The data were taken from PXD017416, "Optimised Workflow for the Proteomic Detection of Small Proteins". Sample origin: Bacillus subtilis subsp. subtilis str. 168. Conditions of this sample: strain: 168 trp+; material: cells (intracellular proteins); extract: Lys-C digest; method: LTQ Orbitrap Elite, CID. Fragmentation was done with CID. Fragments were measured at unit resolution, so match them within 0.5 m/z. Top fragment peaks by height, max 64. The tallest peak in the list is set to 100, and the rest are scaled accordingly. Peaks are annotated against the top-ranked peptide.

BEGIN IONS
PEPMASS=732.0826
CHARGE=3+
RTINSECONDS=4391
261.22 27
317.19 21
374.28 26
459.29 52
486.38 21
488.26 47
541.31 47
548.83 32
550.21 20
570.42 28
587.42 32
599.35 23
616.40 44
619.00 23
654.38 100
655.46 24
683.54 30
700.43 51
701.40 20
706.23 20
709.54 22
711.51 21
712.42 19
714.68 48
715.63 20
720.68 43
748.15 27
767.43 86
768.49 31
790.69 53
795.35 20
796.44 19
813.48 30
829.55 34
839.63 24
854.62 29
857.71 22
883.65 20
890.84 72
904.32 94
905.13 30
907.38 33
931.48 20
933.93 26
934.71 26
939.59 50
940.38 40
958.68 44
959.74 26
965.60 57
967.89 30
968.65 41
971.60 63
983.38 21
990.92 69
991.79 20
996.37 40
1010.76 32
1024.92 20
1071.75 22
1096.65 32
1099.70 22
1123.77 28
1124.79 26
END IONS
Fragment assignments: no ion series assigned
Peptide call: none found